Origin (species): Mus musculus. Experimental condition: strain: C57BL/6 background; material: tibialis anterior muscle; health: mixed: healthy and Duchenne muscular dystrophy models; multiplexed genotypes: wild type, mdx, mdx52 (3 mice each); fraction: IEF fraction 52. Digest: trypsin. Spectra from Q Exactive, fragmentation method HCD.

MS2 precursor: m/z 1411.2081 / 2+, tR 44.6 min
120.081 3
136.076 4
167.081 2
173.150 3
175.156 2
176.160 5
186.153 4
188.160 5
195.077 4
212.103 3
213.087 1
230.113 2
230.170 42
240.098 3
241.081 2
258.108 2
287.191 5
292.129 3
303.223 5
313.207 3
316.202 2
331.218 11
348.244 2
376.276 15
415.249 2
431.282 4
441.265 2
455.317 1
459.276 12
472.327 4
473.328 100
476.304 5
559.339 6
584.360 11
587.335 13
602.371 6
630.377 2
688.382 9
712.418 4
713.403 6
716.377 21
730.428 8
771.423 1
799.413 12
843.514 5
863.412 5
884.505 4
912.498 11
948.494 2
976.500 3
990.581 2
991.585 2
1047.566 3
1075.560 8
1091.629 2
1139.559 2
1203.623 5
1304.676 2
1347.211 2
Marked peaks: y1 +K[TMT6plex] = 376.28; y2 +P = 473.33; y3 +E = 602.37; y4 +Q = 730.43; y5 +I = 843.51; y6 +F = 990.58; y7 +T = 1091.63; b1 +[TMT6plex]-T = 331.22; b2 +Q = 459.28; b3 +Q = 587.34; b4 +E = 716.38; b5 +M[Oxidation] = 863.41; b6 +L = 976.50; b7 +Y = 1139.56; y2-H2O = 455.32; y3-H2O = 584.36; y4-H2O = 712.42; y4-NH3 = 713.40; b2-H2O = 441.27; b5-CH4SO = 799.41; b6-CH4SO = 912.50; b7-CH4SO = 1075.56; b8-CH4SO = 1203.62; b9-CH4SO = 1304.68; a1 = 303.22; a2 = 431.28; a3 = 559.34; a4 = 688.38; internal QT-H2O = 212.10; internal QT = 230.11; internal QE-H2O = 240.10; internal QE = 258.11; internal YQ = 292.13; Imm-F = 120.08; Imm-Y = 136.08; cleaved tag = 230.17; y6 iso1 = 991.59
Putative IDs:
- [TMT6plex]-TQQEM[Oxidation]LYQTQM[Oxidation]STFIQEPK[TMT6plex]	99%
Mods: a TMT 6/10/11-plex tag on the N-terminus, oxidation on M5, oxidation on M11 and a TMT 6/10/11-plex tag on K19
Elemental formula: C117[13C]8H199N27[15N]2O40S2
Monoisotopic mass: 2820.4080 Da
Cleavages seen: 14 of 18
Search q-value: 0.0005
From protein: Titin (Ttn, A2ASS6)
Measured neutral mass: 2820.402 Da